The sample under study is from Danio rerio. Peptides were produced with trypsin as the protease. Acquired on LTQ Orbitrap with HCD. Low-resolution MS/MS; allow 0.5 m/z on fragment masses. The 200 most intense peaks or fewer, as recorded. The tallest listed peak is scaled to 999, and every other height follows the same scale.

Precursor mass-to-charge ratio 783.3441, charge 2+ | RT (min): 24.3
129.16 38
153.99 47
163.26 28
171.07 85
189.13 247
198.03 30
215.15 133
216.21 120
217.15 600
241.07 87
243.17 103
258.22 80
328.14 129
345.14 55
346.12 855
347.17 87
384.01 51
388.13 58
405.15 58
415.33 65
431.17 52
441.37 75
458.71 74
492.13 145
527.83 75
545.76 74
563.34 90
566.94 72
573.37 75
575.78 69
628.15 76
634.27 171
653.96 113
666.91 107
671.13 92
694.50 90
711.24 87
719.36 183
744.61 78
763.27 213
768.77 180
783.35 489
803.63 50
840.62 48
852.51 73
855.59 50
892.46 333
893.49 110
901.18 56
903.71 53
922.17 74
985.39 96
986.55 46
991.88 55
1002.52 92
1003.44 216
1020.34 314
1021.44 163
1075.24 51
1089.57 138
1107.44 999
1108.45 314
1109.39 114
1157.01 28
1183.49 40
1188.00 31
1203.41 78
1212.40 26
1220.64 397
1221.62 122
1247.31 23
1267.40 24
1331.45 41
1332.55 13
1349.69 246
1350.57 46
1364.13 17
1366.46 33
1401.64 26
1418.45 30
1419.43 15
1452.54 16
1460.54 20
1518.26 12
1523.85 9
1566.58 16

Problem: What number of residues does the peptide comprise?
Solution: 14 residues long.

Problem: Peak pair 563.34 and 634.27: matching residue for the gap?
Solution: The gap is 70.93, which matches alanine (A), residue mass 71.04.

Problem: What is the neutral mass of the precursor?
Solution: Mass (neutral) 1564.674 Da, computed as (m/z − 1.00728) × 2.

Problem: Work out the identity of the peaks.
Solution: y3 +EEK at 405.15 | y4 +S at 492.13 | y5 +A at 563.34 | y6 +A at 634.27 | y7 +E at 763.27 | y8 +E at 892.46 | y9 +Q at 1020.34 | y10 +S at 1107.44 | y11 +L at 1220.64 | y12 +E at 1349.69 | b2 +SE at 217.15 | b3 +E at 346.12 | b9 at 1003.44 | y1-H2O at 129.16 | y2-H2O at 258.22 | y3-NH3 at 388.13 | y9-H2O at 1002.52 | y10-H2O at 1089.57 | y11-NH3 at 1203.41 | y12-H2O at 1331.45 | y13-H2O at 1460.54 | b3-H2O at 328.14 | b4-H2O at 441.37 | b9-H2O at 985.39 | b13-H2O at 1401.64 | a2 at 189.13 | a4 at 431.17 | y8 iso1 at 893.49 | b9-H2O iso1 at 986.55 | y9 iso1 at 1021.44 | y10 iso1 at 1108.45 | y11 iso1 at 1221.62 | y12 iso1 at 1350.57

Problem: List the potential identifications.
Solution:
* SEELSQEEAASEEK (99%)

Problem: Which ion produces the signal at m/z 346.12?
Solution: m/z 346.12 = b3; the first 3 residues (SEE), charge 1+.

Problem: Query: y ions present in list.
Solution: y3, y4, y5, y6, y7, y8, y9, y10, y11 and y12.

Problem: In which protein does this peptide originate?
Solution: Uncharacterized protein wu:fc22b06 (wu:fc22b06, A0AC58IHX6), residues 91 to 104.

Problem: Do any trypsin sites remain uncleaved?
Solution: Zero missed sites.